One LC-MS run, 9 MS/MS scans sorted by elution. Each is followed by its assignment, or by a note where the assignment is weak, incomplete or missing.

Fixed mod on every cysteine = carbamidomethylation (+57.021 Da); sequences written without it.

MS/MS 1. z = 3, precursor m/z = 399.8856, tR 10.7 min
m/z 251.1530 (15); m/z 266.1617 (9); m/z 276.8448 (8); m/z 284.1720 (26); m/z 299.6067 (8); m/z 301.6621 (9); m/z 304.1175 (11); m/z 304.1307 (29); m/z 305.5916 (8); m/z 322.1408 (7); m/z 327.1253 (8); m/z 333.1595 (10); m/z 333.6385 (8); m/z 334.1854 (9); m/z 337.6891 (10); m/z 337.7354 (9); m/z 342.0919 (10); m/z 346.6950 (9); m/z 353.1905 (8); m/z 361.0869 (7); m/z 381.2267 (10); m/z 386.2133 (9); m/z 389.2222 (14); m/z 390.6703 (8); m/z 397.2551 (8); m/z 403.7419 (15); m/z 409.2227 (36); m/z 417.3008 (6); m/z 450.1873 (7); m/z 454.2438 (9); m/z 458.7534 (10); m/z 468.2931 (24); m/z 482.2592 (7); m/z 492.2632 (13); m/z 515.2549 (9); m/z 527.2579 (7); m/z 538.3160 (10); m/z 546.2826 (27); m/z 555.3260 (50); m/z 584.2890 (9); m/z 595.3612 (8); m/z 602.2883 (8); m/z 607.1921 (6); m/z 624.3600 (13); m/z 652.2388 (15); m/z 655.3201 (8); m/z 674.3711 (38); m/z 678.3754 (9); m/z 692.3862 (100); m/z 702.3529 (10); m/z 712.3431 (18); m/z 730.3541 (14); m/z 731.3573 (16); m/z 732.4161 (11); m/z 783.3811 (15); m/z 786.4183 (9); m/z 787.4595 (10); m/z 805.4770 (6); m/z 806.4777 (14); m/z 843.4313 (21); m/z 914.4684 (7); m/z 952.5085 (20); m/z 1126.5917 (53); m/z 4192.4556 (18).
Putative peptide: AGYTLHSAIHK
Chance of being right: 0.99
Chemical formula: C54H84N16O15
Intensity explained: 50%
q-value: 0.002
Fragment ions: [(266.1617, "y2-H2O"), (284.1720, "y2"), (304.1307, "internal-GYT-H2O"), (322.1408, "internal-GYT"), (337.6891, "y6-H2O^2"), (346.6950, "y6^2"), (397.2551, "y3"), (409.2227, "internal-LHSA"), (468.2931, "y4"), (555.3260, "y5"), (674.3711, "y6-H2O"), (692.3862, "y6"), (702.3529, "a7"), (712.3431, "b7-H2O"), (730.3541, "b7"), (783.3811, "b8-H2O"), (787.4595, "y7-H2O"), (805.4770, "y7"), (914.4684, "b9"), (1126.5917, "y10")]

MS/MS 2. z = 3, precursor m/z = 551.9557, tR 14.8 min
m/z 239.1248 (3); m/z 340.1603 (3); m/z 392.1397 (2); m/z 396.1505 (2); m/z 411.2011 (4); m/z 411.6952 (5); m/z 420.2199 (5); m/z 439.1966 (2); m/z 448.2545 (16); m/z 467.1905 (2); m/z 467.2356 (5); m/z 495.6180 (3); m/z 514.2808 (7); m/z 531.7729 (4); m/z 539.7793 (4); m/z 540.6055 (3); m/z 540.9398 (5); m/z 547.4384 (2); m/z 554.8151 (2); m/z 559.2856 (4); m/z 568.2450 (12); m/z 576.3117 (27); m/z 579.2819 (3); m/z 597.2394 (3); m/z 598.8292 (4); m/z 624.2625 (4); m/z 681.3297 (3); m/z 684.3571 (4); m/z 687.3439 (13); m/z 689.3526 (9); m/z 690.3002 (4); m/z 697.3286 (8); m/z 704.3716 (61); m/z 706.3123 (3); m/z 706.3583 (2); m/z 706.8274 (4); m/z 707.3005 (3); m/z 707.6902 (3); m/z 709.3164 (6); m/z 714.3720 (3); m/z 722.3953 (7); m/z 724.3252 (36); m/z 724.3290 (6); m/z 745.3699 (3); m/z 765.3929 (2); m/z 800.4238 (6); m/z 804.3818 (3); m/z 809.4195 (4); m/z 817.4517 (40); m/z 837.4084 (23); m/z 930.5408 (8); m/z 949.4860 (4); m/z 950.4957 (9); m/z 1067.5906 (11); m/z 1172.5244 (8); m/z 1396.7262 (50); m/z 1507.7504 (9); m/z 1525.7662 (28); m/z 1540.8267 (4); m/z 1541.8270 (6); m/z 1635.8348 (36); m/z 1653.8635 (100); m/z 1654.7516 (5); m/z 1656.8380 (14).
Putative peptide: IHTEENLIQQTTAR
Chance of being right: 0.90
Chemical formula: C69H116N22O25
Intensity explained: 54%
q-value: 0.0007
Fragment ions: [(448.2545, "y4"), (467.2356, "b8-NH3^2"), (514.2808, "y9-NH3^2"), (539.7793, "b9^2"), (559.2856, "y5-NH3"), (576.3117, "y5"), (687.3439, "y6-NH3"), (704.3716, "y6"), (706.3123, "b6-H2O"), (707.3005, "b6-NH3"), (724.3252, "b6"), (800.4238, "y7-NH3"), (809.4195, "a7"), (817.4517, "y7"), (837.4084, "b7"), (930.5408, "y8"), (950.4957, "b8"), (1653.8635, "prec")]

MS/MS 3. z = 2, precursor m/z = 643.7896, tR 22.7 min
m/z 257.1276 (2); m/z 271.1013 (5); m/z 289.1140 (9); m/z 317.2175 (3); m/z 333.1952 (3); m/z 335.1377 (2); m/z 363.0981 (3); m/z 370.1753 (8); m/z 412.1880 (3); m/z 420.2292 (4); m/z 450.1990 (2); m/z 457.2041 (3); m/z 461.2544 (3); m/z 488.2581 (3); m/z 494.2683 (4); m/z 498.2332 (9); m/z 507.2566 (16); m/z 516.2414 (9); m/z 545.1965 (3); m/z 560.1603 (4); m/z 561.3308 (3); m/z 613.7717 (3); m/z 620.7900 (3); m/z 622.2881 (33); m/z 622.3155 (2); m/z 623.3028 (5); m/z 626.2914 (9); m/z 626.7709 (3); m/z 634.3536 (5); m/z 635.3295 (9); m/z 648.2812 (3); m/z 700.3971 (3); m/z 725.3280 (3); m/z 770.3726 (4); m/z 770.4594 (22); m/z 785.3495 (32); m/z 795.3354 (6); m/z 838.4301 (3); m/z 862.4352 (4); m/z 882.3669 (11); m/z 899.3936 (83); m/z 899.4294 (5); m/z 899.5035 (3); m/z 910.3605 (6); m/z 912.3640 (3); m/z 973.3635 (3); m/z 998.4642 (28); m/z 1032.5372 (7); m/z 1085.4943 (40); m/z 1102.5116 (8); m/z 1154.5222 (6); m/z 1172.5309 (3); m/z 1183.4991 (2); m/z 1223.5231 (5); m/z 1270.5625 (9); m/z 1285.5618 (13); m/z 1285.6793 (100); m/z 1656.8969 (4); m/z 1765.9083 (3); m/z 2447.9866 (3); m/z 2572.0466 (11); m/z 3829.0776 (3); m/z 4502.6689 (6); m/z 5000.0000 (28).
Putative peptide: NSSVNYDSCLK
Chance of being right: 0.99
Chemical formula: C52H83N15O21S
Intensity explained: 44%
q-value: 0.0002
Fragment ions: [(271.1013, "b3-H2O"), (289.1140, "b3"), (363.0981, "internal-DSC"), (370.1753, "b4-H2O"), (420.2292, "y3"), (450.1990, "y7^2"), (507.2566, "y4"), (622.2881, "y5"), (785.3495, "y6"), (882.3669, "y7-NH3"), (899.3936, "y7"), (998.4642, "y8"), (1085.4943, "y9"), (1154.5222, "y10-H2O"), (1172.5309, "y10")]

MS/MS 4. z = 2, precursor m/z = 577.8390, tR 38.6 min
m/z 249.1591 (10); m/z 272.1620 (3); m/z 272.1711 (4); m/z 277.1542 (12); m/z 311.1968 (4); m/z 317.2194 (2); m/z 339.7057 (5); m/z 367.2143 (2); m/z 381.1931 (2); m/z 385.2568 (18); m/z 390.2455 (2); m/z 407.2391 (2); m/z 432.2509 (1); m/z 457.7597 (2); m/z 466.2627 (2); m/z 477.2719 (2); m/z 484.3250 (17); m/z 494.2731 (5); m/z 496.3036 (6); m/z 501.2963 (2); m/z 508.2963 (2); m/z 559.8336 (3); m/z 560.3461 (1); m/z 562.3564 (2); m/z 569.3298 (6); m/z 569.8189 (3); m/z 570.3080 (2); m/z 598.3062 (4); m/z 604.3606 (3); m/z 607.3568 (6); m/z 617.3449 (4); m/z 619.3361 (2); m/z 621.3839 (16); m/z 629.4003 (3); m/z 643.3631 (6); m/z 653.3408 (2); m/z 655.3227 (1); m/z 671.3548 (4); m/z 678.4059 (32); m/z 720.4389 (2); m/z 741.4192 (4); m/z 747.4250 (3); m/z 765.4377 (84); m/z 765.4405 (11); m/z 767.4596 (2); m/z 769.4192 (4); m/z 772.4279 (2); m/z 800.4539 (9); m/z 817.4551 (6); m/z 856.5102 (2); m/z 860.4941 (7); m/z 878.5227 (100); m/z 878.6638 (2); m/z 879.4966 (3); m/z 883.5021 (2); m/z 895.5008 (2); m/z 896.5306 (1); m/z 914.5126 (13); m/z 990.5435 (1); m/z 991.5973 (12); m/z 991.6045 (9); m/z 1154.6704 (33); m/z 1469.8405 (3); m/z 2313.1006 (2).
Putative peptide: YLLSGHVLPR
Chance of being right: 0.99
Chemical formula: C54H87N15O13
Intensity explained: 72%
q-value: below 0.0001
Fragment ions: [(249.1591, "a2"), (272.1711, "y2"), (277.1542, "b2"), (311.1968, "y5^2"), (339.7057, "y6^2"), (385.2568, "y3"), (390.2455, "b3"), (407.2391, "internal-GHVL"), (477.2719, "b4"), (484.3250, "y4"), (496.3036, "y9^2"), (569.3298, "prec-NH3^2"), (604.3606, "y5-NH3"), (621.3839, "y5"), (653.3408, "b6-H2O"), (671.3548, "b6"), (678.4059, "y6"), (747.4250, "y7-H2O"), (765.4377, "y7"), (878.5227, "y8"), (883.5021, "b8"), (991.6045, "y9"), (1154.6704, "prec")]

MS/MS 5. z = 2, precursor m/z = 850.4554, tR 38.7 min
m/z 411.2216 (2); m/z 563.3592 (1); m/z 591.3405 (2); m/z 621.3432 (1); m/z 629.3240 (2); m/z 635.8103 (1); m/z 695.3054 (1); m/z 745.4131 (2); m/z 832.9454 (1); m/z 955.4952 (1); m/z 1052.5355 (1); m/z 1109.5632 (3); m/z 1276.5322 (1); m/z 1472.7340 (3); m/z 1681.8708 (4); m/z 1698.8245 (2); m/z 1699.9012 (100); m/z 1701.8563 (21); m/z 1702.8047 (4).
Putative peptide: KVISYGSGYGGNSLLGK
Chance of being right: 0.90
Chemical formula: C76H122N20O24
Intensity explained: 75%
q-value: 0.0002
Fragment ions: [(591.3405, "b5"), (635.8103, "b13^2"), (745.4131, "y8"), (955.4952, "b9"), (1052.5355, "y11"), (1109.5632, "y12"), (1472.7340, "y15"), (1699.9012, "prec")]

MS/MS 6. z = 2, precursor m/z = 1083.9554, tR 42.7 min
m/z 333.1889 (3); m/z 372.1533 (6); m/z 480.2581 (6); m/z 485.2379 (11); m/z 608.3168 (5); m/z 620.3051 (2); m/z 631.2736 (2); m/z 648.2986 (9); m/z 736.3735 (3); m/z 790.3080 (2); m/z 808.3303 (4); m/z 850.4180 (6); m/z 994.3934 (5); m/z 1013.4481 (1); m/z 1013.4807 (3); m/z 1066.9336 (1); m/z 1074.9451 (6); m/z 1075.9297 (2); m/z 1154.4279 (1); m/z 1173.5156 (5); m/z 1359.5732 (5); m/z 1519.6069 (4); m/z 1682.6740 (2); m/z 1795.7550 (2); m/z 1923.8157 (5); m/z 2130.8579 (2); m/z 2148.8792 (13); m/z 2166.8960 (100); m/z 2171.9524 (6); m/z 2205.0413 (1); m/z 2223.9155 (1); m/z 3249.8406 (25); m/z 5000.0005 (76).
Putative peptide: NEQLYCGECYNQQFASR
Chance of being right: 0.99
Chemical formula: C90H131N27O32S2
Intensity explained: 60%
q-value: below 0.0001
Fragment ions: [(333.1889, "y3"), (372.1533, "b3"), (480.2581, "y4"), (485.2379, "b4"), (608.3168, "y5"), (620.3051, "a5"), (631.2736, "b5-NH3"), (648.2986, "b5"), (736.3735, "y6"), (808.3303, "b6"), (850.4180, "y7"), (994.3934, "b8"), (1013.4807, "y8"), (1074.9451, "prec-H2O^2"), (1154.4279, "b9"), (1173.5156, "y9"), (1359.5732, "y11"), (1519.6069, "y12"), (1682.6740, "y13"), (1795.7550, "y14"), (1923.8157, "y15"), (2166.8960, "prec")]

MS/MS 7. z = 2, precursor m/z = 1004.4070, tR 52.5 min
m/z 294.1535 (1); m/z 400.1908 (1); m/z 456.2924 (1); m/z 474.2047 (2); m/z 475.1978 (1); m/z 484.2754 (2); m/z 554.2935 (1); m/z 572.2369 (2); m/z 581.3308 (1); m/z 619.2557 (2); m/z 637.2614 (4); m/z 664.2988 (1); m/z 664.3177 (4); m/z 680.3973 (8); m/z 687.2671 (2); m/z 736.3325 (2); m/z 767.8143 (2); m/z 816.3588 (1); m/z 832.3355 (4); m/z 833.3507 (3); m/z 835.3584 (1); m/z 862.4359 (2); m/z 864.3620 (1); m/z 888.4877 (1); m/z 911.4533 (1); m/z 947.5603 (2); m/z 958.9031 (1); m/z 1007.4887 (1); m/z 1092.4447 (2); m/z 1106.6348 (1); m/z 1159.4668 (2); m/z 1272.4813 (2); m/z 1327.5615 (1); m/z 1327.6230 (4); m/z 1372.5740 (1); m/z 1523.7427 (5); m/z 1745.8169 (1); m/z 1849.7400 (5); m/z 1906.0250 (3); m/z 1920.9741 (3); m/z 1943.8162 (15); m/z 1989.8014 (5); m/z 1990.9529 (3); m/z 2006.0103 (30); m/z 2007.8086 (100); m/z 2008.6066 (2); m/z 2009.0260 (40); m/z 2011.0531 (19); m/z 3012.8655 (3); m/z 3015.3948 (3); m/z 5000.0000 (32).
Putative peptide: GTWEYVDGEHFDDYM[+15.9949]K
Chance of being right: 0.90
Chemical formula: C90H118N20O31S
Intensity explained: 39%
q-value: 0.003
Fragment ions: [(294.1535, "y2"), (474.2047, "b4"), (572.2369, "y4"), (619.2557, "b5-H2O"), (637.2614, "b5"), (687.2671, "y5"), (736.3325, "b6"), (767.8143, "y12^2"), (832.3355, "y13^2"), (833.3507, "b7-H2O"), (1272.4813, "y10"), (1849.7400, "y14"), (2007.8086, "prec")]

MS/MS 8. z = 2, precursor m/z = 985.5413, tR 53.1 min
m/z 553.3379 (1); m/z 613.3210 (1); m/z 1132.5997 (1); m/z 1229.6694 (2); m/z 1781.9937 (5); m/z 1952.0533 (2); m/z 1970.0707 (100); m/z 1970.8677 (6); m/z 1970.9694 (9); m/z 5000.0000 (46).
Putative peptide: AGIKPEQIGIITPYEGQR
Chance of being right: 0.60
Fragment ions: [(1229.6694, "y11-NH3"), (1970.0707, "prec")]

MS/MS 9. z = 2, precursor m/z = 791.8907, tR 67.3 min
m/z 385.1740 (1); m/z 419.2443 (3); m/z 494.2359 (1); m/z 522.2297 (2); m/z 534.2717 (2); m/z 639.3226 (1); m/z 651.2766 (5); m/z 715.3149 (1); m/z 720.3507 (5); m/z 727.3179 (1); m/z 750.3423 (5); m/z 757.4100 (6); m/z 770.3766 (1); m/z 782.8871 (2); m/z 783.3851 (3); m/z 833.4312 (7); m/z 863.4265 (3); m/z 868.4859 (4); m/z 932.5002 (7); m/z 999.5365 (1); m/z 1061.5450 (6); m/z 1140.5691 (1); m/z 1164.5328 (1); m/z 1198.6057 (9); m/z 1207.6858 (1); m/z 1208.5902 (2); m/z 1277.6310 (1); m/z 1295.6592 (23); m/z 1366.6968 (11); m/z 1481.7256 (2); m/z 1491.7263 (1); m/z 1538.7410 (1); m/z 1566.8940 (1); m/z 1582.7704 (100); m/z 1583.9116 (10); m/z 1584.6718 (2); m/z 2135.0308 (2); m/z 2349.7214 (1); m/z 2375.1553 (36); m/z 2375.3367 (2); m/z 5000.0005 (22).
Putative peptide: TDAPHEVIWDIMR
Chance of being right: 0.99
Chemical formula: C70H107N19O21S
Intensity explained: 67%
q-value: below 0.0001
Fragment ions: [(385.1740, "b4"), (419.2443, "y3"), (494.2359, "a5"), (522.2297, "b5"), (534.2717, "y4"), (651.2766, "b6"), (720.3507, "y5"), (750.3423, "b7"), (782.8871, "prec-H2O^2"), (783.3851, "prec-H2O^2 isotope"), (833.4312, "y6"), (863.4265, "b8"), (932.5002, "y7"), (1061.5450, "y8"), (1164.5328, "b10"), (1198.6057, "y9"), (1295.6592, "y10"), (1366.6968, "y11"), (1481.7256, "y12"), (1582.7704, "prec")]

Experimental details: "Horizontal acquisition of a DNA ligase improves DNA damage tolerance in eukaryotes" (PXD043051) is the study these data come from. Sample: Adineta vaga. The sample: material: whole animal soluble protein extract. Proteins were subjected to digestion with trypsin. Instrument used: timsTOF Pro.